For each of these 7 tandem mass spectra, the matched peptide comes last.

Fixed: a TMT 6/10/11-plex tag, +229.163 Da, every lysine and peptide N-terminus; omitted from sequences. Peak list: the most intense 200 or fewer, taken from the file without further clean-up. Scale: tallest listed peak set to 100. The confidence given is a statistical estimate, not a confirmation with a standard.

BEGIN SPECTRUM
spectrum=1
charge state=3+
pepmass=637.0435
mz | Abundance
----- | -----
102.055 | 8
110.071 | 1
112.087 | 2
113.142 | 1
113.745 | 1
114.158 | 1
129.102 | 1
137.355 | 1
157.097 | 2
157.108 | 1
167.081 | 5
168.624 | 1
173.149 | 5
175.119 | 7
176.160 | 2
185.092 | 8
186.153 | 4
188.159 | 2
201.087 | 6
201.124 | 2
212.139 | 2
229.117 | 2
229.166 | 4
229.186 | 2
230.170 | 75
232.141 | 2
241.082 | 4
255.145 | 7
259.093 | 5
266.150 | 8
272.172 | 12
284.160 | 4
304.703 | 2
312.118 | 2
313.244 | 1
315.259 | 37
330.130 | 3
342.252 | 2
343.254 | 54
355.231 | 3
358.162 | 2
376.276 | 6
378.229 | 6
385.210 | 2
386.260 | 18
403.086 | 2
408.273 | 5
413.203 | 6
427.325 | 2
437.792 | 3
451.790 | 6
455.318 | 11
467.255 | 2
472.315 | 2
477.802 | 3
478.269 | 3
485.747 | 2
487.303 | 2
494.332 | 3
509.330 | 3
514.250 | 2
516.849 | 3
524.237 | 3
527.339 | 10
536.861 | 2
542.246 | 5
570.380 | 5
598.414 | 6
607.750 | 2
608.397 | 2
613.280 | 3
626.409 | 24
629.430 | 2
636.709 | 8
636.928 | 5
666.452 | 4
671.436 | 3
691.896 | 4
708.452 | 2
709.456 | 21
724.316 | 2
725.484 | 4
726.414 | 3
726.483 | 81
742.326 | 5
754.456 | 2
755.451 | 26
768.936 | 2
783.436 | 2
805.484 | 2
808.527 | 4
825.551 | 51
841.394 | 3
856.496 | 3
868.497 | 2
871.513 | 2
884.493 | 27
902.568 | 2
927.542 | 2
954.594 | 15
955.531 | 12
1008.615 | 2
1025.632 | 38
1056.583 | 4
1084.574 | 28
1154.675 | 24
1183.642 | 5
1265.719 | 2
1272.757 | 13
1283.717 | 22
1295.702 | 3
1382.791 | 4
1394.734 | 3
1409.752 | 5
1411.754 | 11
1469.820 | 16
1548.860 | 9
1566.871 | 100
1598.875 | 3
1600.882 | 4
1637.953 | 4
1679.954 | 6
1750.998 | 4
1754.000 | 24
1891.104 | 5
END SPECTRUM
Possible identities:
1) LPSVEEAEVPKPR [0.99]
Explained peaks:
102.055	immonium E
112.087	immonium R-NH3
157.097	int PS-CO
157.108	y1-H2O
167.081	int PS-H2O
175.119	y1
185.092	int PS
201.087	int EA
201.124	int VE-CO
229.117	int VE
230.170	intact tag
241.082	int EE-H2O
255.145	y2-NH3
259.093	int EE
266.150	int PSV-H2O
272.172	y2
284.160	int PSV
312.118	int EEA-H2O
315.259	a1
330.130	int EEA
343.254	b1
355.231	y4-NH3++
358.162	int VEE
413.203	int PSVE
427.325	int PK-CO
455.318	int PK
477.802	y6++
509.330	b3-H2O
527.339	b3
542.246	int PSVEE
598.414	a4
608.397	b4-H2O
613.280	int PSVEEA
626.409	b4
629.430	y3
691.896	y10++
709.456	y4-NH3
726.414	y11-H2O++
726.483	y4
755.451	b5
808.527	y5-NH3
825.551	y5
856.496	a6
884.493	b6
927.542	a7
954.594	y6
955.531	b7
1025.632	y7
1056.583	a8
1084.574	b8
1154.675	y8
1183.642	b9
1283.717	y9
1382.791	y10
1469.820	y11
1548.860	y12-H2O
1566.871	y12
1637.953	b11

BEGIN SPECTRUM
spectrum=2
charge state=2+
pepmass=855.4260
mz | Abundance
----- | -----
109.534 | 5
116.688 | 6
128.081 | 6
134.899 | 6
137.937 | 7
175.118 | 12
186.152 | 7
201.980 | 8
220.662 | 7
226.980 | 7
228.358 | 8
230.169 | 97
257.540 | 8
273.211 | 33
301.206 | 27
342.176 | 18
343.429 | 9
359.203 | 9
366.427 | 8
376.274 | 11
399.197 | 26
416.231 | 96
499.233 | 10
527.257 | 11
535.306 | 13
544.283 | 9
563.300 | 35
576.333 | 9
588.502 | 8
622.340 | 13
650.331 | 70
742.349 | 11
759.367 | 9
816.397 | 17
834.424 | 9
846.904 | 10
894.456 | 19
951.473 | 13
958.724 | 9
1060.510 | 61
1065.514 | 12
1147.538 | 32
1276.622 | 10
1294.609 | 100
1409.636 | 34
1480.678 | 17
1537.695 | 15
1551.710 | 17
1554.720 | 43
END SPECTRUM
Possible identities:
1) ADFSPFGNTQGPSR [0.99]
Explained peaks:
175.118	y1
230.169	intact tag
273.211	a1
301.206	b1
342.176	y3-NH3
359.203	y3
399.197	y4-NH3
416.231	b2
527.257	y5-NH3
535.306	a3
544.283	y5
563.300	b3
622.340	a4
650.331	b4
742.349	y7-NH3
759.367	y7
816.397	y8
846.904	precursor-NH3++
894.456	b6
951.473	b7
1060.510	y10
1065.514	b8
1147.538	y11
1276.622	b10-H2O
1294.609	b10
1409.636	y13

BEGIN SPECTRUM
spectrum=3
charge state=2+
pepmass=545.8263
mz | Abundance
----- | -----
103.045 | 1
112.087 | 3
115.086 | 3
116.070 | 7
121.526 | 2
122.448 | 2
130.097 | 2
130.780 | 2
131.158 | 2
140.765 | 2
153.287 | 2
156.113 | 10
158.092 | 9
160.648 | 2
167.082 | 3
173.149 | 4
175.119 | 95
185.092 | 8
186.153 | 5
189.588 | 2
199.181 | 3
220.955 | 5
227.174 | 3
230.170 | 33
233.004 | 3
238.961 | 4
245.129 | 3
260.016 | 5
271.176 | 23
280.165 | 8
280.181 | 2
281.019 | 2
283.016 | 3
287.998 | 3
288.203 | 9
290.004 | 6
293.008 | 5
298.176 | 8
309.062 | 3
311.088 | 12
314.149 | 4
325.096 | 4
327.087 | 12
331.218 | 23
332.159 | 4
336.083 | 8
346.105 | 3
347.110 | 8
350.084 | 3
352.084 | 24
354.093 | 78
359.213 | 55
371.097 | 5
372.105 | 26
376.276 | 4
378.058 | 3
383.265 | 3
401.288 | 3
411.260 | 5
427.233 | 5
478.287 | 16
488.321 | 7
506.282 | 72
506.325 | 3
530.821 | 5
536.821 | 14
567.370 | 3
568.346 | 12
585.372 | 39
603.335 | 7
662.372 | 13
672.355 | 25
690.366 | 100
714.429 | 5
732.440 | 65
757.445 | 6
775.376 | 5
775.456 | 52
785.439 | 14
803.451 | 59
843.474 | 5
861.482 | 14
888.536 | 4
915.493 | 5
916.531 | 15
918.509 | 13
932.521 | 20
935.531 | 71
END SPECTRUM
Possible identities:
1) EFPSILR [0.99]
Explained peaks:
112.087	immonium R-NH3
158.092	y1-NH3
167.082	int PS-H2O
175.119	y1
185.092	int PS
199.181	int IL-CO
227.174	int IL
230.170	intact tag
245.129	int FP
271.176	y2-NH3
280.165	int PSI-H2O
288.203	y2
298.176	int PSI
314.149	int FPS-H2O
331.218	a1
332.159	int FPS
359.213	b1
401.288	y3
411.260	int PSIL
478.287	a2
488.321	y4
506.282	b2
536.821	precursor-H2O++
568.346	y5-NH3
585.372	y5
603.335	b3
662.372	a4
672.355	b4-H2O
690.366	b4
714.429	y6-H2O
732.440	y6
775.456	a5
785.439	b5-H2O
803.451	b5
888.536	a6
916.531	b6

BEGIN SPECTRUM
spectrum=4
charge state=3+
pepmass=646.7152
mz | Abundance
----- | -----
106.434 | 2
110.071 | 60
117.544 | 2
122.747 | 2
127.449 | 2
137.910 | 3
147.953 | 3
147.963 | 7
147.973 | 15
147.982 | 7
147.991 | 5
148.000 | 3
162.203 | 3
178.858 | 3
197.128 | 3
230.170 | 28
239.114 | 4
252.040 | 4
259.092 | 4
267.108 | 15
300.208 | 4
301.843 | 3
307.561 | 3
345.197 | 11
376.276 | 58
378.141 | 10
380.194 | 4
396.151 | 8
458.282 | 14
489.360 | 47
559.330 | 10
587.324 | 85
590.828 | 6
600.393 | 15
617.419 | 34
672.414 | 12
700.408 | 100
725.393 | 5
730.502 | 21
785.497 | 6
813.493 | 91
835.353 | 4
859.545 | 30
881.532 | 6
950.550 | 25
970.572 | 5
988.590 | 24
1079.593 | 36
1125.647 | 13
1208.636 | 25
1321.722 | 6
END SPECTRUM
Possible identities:
1) DIEIIHEELQLK [0.99]
Explained peaks:
110.071	immonium H
230.170	intact tag
239.114	int HE-CO
259.092	int EE
267.108	int HE
345.197	b1
376.276	y1
378.141	int HEE-H2O
380.194	int IHE
396.151	int HEE
458.282	b2
489.360	y2
559.330	a3
587.324	b3
600.393	y3-NH3
617.419	y3
672.414	a4
700.408	b4
725.393	b10++
730.502	y4
785.497	a5
813.493	b5
859.545	y5
950.550	b6
970.572	y6-H2O
988.590	y6
1079.593	b7
1125.647	y7
1208.636	b8
1321.722	b9

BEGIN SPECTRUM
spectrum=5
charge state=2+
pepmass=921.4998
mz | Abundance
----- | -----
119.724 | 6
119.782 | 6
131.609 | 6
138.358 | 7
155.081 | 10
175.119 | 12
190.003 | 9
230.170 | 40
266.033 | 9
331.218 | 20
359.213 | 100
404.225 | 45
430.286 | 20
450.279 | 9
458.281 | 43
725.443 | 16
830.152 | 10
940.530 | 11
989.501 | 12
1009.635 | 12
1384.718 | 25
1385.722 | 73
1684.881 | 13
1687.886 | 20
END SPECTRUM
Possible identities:
1) EVPGLQSVVANDASAR [0.90]
Explained peaks:
155.081	int PG
175.119	y1
230.170	intact tag
331.218	a1
359.213	b1
404.225	y4
430.286	a2
458.281	b2
725.443	b5
940.530	b7
989.501	y10
1384.718	y14

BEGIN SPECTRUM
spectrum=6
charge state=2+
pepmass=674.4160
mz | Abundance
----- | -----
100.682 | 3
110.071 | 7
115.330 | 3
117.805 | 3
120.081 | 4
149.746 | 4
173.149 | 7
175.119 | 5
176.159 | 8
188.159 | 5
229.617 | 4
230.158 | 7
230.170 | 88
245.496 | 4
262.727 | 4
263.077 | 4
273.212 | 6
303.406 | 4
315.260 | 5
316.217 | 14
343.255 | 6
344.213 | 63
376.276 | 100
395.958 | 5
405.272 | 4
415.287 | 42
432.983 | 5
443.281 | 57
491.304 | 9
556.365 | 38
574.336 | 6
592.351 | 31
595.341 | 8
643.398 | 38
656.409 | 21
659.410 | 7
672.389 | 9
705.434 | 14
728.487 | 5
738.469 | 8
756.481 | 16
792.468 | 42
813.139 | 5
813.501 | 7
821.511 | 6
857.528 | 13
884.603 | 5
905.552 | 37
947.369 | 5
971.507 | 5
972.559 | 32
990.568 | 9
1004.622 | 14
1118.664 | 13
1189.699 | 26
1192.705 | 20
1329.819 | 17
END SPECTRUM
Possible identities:
1) NVLSLTDK [0.99]
Explained peaks:
230.170	intact tag
316.217	a1
344.213	b1
376.276	y1
415.287	a2
443.281	b2
491.304	y2
556.365	b3
574.336	y3-H2O
592.351	y3
643.398	b4
705.434	y4
728.487	a5
738.469	b5-H2O
756.481	b5
792.468	y5
857.528	b6
905.552	y6
972.559	b7
1004.622	y7

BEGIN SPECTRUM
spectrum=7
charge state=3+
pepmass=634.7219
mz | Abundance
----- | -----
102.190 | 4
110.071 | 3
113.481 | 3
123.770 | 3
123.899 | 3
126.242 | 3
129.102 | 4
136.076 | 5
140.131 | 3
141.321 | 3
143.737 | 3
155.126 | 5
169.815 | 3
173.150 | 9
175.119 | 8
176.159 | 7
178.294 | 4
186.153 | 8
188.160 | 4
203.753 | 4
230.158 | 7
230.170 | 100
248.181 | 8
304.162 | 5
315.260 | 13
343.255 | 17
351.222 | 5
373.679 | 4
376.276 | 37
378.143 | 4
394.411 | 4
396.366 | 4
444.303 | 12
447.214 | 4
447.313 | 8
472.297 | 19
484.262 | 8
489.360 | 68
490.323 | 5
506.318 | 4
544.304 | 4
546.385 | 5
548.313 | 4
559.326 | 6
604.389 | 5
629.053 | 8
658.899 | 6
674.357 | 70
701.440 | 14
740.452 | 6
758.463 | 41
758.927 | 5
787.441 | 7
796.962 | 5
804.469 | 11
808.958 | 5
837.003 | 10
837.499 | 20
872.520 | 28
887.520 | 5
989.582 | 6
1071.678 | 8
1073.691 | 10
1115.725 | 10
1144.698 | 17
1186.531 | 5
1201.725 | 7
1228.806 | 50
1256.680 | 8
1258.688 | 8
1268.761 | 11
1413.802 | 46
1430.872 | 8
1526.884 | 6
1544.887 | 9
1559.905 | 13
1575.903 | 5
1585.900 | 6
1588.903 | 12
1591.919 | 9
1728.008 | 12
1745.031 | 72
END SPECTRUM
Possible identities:
1) LESDLKGPDLK [0.99]
Explained peaks:
230.170	intact tag
315.260	a1
343.255	b1
351.222	y4++
376.276	y1
444.303	a2
472.297	b2
489.360	y2
559.326	b3
604.389	y3
629.053	precursor-NH3+++
674.357	b4
701.440	y4
740.452	y5-H2O
758.463	y5
787.441	b5
1115.725	y6
1144.698	b6
1201.725	b7
1228.806	y7
1413.802	b9
1430.872	y9
1526.884	b10
1559.905	y10

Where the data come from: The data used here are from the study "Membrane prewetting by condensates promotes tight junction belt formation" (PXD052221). Source species: Canis lupus familiaris. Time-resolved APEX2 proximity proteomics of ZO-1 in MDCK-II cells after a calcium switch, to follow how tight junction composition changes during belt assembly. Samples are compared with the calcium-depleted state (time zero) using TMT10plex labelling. enzyme=trypsin. What were the spectra measured on? Orbitrap Fusion Lumos.